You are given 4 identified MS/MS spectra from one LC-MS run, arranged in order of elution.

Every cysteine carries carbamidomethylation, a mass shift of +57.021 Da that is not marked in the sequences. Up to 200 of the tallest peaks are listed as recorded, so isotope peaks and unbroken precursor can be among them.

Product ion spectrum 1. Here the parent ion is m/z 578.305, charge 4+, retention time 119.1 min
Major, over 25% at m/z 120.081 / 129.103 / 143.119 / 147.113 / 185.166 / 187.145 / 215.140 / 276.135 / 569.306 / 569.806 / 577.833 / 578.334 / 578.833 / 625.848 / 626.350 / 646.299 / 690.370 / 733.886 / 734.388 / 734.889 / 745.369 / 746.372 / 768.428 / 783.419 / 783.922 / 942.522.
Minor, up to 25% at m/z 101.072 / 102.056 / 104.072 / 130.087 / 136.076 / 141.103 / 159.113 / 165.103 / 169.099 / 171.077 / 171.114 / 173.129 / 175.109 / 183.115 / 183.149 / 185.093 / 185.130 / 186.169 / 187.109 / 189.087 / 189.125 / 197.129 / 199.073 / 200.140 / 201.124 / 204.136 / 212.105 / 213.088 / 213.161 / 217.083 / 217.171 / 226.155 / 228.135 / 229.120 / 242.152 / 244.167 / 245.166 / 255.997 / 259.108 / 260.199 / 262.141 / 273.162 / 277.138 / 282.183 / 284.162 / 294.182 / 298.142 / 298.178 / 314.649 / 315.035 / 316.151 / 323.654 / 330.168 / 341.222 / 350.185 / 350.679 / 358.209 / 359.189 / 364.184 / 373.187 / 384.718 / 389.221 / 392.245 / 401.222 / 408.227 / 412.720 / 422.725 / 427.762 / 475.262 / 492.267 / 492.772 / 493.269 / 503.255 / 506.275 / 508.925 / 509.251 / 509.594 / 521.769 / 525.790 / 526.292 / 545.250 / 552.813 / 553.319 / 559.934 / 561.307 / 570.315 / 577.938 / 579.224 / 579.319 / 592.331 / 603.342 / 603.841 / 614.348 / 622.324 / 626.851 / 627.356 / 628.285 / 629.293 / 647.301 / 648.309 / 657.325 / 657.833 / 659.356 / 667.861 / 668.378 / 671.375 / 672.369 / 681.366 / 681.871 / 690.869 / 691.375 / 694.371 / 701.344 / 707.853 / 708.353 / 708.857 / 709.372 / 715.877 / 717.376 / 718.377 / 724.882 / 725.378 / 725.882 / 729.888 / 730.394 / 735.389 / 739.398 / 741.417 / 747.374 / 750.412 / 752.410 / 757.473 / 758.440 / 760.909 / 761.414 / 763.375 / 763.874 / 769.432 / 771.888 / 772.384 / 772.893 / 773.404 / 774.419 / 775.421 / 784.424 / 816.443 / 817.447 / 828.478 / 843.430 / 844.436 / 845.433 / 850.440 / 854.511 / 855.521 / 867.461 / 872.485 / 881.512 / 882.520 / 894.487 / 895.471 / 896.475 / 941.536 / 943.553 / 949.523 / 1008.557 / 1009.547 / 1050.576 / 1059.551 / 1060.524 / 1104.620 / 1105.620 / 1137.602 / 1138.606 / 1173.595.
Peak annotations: 101.072 imm. Q, 102.056 imm. E, 120.081 imm. F, 129.103 y1-H2O, 130.087 y1-NH3, 147.113 y1, 294.182 y2, 298.142 int DTV-H2O, 314.649 b5-H2O++, 316.151 int DTV, 323.654 b5++, 330.168 int SEI, 364.184 b6-H2O++, 373.187 b6++, 408.227 y3, 422.725 b7++, 475.262 y8++, 525.790 y9++, 526.292 y9++ isotope, 545.250 b4, 569.306 y10++, 569.806 y10++ isotope, 625.848 y11++, 626.350 y11++ isotope, 626.851 y11++ 2nd isotope, 627.356 y11++ 3rd isotope, 628.285 b5-H2O, 629.293 b5-H2O isotope, 646.299 b5, 647.301 b5 isotope, 648.309 b5 2nd isotope, 681.366 y12-H2O++, 681.871 y12-H2O++ isotope, 690.370 y12++, 690.869 y12++ isotope, 691.375 y12++ 2nd isotope, 701.344 b13-NH3++, 717.376 a6, 718.377 a6 isotope, 724.882 y13-H2O++, 725.378 y13-NH3++, 725.882 y13-NH3++ isotope, 733.886 y13++, 734.388 y13++ isotope, 734.889 y13++ 2nd isotope, 735.389 y13++ 3rd isotope, 745.369 b6, 746.372 b6 isotope, 747.374 b6 2nd isotope, 774.419 y14-H2O++, 783.419 y14++, 783.922 y14++ isotope, 784.424 y14++ 2nd isotope, 816.443 a7, 817.447 a7 isotope, 844.436 b7, 845.433 b7 isotope, 949.523 y8, 1050.576 y9, 1137.602 y10, 1138.606 y10 isotope, 1173.595 b10
Possible sequences:
  LRCDTVVSEISTGQRTVNFK (prob. 99%)
Calculated monoisotopic mass: 2309.1798 Da | Order not fixed by the main ion series: L1-D4, G13-V17

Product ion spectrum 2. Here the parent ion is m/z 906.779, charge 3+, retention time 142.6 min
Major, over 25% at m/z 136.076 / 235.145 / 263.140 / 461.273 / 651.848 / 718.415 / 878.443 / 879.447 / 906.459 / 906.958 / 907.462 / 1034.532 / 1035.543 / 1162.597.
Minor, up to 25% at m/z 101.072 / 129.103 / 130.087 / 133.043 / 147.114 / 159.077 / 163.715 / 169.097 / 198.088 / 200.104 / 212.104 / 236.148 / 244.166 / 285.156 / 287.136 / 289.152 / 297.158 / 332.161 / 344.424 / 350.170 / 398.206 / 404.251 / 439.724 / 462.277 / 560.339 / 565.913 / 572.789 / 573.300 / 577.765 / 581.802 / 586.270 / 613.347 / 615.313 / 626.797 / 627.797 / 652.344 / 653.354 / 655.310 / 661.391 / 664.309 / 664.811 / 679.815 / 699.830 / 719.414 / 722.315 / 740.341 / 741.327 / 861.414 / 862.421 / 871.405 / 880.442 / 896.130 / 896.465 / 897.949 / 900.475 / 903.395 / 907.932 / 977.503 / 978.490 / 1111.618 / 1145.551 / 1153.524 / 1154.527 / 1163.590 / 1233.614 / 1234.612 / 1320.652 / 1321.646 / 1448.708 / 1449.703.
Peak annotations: 101.072 imm. Q, 129.103 y1-H2O, 130.087 y1-NH3, 133.043 imm. C(cam), 136.076 imm. Y, 147.114 y1, 159.077 int SA, 200.104 int AQ, 235.145 a2, 236.148 a2 isotope, 263.140 b2, 285.156 int QGV, 287.136 int SAQ, 332.161 b3-H2O, 350.170 b3, 404.251 y4, 439.724 y9++, 461.273 y5, 462.277 y5 isotope, 560.339 y6, 572.789 y12-H2O++, 581.802 y12++, 661.391 y7, 718.415 y8, 719.414 y8 isotope, 722.315 b7-H2O, 740.341 b7, 861.414 y9-NH3, 862.421 y9-NH3 isotope, 878.443 y9, 879.447 y9 isotope, 977.503 y10, 1034.532 y11, 1035.543 y11 isotope, 1145.551 y12-NH3, 1153.524 b11-H2O, 1154.527 b11-H2O isotope, 1162.597 y12, 1163.590 y12 isotope, 1233.614 y13, 1234.612 y13 isotope, 1320.652 y14, 1321.646 y14 isotope, 1448.708 y16, 1449.703 y16 isotope
Possible sequences:
  VYSAN(+0.98)GFTTQTVGASAQGVCGTVGSGIK (prob. 95%)
  VYSANGFTTQ(+0.98)TVGASAQGVCGTVGSGIK (prob. 5%)
Calculated monoisotopic mass: 2717.2967 Da | Order not fixed by the main ion series: V1-Y2, A4-F7, T8-V12, G13-A14, S25-I27

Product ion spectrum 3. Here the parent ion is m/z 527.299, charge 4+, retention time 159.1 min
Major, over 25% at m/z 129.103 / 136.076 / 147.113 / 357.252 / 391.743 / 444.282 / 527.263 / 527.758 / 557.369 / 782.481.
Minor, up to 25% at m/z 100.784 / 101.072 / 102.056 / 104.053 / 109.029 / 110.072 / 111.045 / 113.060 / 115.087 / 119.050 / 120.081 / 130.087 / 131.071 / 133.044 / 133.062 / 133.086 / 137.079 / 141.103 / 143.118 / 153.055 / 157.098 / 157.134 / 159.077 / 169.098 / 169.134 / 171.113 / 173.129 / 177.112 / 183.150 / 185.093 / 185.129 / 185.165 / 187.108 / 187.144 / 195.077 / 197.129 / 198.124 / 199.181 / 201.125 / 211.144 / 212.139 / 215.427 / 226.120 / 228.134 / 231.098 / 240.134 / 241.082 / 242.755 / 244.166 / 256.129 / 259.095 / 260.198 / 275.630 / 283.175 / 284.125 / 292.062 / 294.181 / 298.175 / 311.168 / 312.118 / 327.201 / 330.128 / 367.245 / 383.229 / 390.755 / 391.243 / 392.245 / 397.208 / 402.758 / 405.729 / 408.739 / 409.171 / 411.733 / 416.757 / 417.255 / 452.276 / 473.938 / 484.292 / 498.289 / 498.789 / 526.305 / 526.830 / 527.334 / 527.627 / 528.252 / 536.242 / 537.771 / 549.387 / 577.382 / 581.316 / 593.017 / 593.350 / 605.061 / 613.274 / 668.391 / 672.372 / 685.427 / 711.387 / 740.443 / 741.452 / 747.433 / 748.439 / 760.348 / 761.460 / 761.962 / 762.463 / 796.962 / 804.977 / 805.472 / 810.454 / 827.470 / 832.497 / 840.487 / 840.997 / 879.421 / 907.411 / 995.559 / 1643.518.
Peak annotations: 101.072 imm. Q, 102.056 a1, 129.103 y1-H2O, 130.087 y1-NH3, 136.076 imm. Y, 137.079 imm. Y isotope, 141.103 int AP-CO, 147.113 y1, 157.098 int SP-CO, 159.077 int AS, 169.098 int AP, 173.129 int IS-CO, 183.150 int PL-CO, 185.093 int SP, 198.124 int PQ-CO, 201.125 int IS, 211.144 int PL, 226.120 int PQ, 231.098 a2, 240.134 int APA, 241.082 b2-H2O, 256.129 int PAS, 259.095 b2, 260.198 y2, 298.175 int SPL, 312.118 b3-H2O, 330.128 b3, 357.252 y3, 367.245 int PLR, 383.229 y7-NH3++, 391.743 y7++, 392.245 y7++ isotope, 409.171 b4-H2O, 444.282 y4, 557.369 y5, 577.382 int PLRPL, 581.316 b11++, 593.017 y16+++, 593.350 y16+++ isotope, 668.391 y6-NH3, 685.427 y6, 711.387 b13++, 740.443 int PLRPLY, 741.452 int PLRPLY isotope, 761.460 y13++, 761.962 y13++ isotope, 762.463 y13++ 2nd isotope, 782.481 y7, 804.977 y14++, 805.472 y14++ isotope, 840.487 y15++
Possible sequences:
  EEAPASPLRPLYPQISPLK (prob. 99%)
Calculated monoisotopic mass: 2105.1521 Da | Order not fixed by the main ion series: P7-L11

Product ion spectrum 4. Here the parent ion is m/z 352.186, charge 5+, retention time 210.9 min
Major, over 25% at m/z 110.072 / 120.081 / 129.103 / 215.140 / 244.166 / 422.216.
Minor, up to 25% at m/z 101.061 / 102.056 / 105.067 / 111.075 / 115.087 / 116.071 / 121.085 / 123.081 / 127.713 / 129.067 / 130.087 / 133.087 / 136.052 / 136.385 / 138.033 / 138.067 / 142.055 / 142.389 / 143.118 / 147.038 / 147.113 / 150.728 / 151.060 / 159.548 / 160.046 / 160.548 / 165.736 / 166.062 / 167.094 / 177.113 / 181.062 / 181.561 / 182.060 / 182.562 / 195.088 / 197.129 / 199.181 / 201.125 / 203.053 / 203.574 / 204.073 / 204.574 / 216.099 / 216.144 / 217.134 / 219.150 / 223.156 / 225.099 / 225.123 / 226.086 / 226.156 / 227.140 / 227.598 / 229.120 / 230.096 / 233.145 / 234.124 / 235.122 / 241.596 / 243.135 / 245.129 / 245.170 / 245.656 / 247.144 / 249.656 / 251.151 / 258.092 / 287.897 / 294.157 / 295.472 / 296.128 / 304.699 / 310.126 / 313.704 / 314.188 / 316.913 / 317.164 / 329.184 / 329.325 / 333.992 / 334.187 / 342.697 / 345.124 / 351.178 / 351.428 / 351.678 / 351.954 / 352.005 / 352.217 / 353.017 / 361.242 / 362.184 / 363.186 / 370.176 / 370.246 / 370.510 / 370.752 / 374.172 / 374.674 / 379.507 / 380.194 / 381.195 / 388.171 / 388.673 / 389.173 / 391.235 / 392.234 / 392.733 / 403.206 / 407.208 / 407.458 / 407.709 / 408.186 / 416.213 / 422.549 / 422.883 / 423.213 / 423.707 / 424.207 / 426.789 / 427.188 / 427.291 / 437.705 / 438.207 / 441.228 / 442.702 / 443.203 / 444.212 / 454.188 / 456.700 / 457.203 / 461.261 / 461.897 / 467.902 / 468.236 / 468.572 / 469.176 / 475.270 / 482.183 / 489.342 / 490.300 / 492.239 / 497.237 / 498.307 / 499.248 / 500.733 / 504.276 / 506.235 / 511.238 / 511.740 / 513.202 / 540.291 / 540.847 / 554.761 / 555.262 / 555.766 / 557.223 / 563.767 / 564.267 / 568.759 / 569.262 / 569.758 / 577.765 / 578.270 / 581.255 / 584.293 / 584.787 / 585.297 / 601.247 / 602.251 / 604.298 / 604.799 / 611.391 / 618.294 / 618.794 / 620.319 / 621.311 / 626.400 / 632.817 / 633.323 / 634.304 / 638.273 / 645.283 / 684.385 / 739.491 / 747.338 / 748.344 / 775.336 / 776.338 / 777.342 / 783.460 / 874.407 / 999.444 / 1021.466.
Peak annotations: 102.056 imm. E, 110.072 imm. H, 111.075 imm. H isotope, 120.081 imm. F, 121.085 imm. F isotope, 129.103 y1-H2O, 130.087 y1-NH3, 147.113 y1, 215.140 a2, 216.144 a2 isotope, 225.123 b2-H2O, 226.156 y2-H2O, 227.140 y2-NH3, 243.135 b2, 244.166 y2, 245.170 y2 isotope, 245.656 y4++, 247.144 b4++, 294.157 int HVG, 314.188 y5++, 334.187 y6-NH3++, 342.697 y6++, 345.124 int PCS, 362.184 int EIH-H2O, 363.186 int EIH-H2O isotope, 380.194 int EIH, 381.195 int EIH isotope, 391.235 y3, 422.216 y11+++, 422.549 y11+++ isotope, 422.883 y11+++ 2nd isotope, 423.213 y11+++ 3rd isotope, 441.228 int GHVF, 467.902 y12+++, 468.236 y12+++ isotope, 468.572 y12+++ 2nd isotope, 475.270 b4-H2O, 482.183 int HPCS, 490.300 y4, 504.276 y9++, 581.255 int PCSHV, 584.293 y10++, 632.817 y11++, 633.323 y11++ isotope, 634.304 b11++, 638.273 int PCSHVG, 684.385 y6, 783.460 y7
Possible sequences:
  LEIHPCSHVGHVFPK (prob. 99%)
Calculated monoisotopic mass: 1755.8879 Da | Order not fixed by the main ion series: L1-E2, S7-H8

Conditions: In terms of species, the sample is from Homo sapiens. The sample: material: colorectal tissue, microdissected cells (FFPE); clinical group: cancer. Peptides were generated by digestion with trypsin. Tandem mass spectra were obtained by HCD.